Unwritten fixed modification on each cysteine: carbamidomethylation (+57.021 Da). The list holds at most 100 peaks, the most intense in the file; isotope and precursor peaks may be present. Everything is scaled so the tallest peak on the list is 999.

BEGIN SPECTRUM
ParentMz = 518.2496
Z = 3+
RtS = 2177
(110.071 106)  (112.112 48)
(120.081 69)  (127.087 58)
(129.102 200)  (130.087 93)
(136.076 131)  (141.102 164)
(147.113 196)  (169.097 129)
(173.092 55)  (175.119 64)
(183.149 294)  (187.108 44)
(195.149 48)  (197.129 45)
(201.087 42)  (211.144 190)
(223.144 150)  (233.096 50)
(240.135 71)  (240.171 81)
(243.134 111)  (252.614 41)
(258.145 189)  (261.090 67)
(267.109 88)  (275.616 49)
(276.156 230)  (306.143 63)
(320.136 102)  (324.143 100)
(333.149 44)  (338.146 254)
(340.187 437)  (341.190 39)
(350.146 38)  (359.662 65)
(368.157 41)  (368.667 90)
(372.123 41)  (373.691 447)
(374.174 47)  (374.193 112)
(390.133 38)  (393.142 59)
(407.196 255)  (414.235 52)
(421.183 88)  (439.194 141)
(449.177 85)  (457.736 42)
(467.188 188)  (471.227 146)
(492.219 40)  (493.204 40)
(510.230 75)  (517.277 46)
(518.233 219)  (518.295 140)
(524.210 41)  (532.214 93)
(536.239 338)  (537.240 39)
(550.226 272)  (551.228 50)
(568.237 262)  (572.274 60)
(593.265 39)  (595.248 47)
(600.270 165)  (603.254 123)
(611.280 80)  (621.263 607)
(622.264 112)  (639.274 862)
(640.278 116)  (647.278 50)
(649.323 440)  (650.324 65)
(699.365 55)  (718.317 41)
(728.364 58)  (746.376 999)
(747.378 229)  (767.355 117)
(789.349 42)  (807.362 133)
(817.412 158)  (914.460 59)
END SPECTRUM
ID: EAHETAPAPLEMEK (near certain, 99%)
Precursor mass error: +2.0 ppm
Ion assignments: 147.113 y1, 276.156 y2, 407.196 y3, 536.239 y4, 649.323 y5, 746.376 y6, 373.691 y6++, 817.412 y7, 914.460 y8, 457.736 y8++, 201.087 b2, 338.146 b3, 467.188 b4, 568.237 b5, 639.274 b6, 368.667 b7++, 807.362 b8, 129.102 y1-H2O, 130.087 y1-NH3, 258.145 y2-H2O, 728.364 y6-H2O, 449.177 b4-H2O, 550.226 b5-H2O, 275.616 b5-H2O++, 621.263 b6-H2O, 718.317 b7-H2O, 359.662 b7-H2O++, 789.349 b8-H2O, 173.092 a2, 439.194 a4, 611.280 a6, 141.102 int(AP-CO), 169.097 int(AP), 183.149 int(PL-CO), 211.144 int(PL), 233.096 int(EM-CO), 240.135 int(APA), 243.134 int(LE), 261.090 int(EM), 267.109 int(HE), 340.187 int(PLE), 350.146 int(HET-H2O), 368.157 int(HET), 372.123 int(EME-H2O), 374.174 int(LEM), 390.133 int(EME), 471.227 int(PLEM), 600.270 int(PLEME), 110.071 H immonium, 341.190 int(PLE) M+1, 374.193 y6++ M+1, 537.240 y4 M+1, 551.228 b5-H2O M+1, 622.264 b6-H2O M+1, 640.278 b6 M+1, 650.324 y5 M+1, 747.378 y6 M+1

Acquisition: This one is from Homo sapiens. Experimental condition: clinical group: histologically normal; time: adult; material: testis; extract: basic reversed-phase peptide fractionation; method: basic reversed-phase fractionation, LTQ Orbitrap Elite; fraction: 15. Digested with trypsin. Fragmentation = HCD.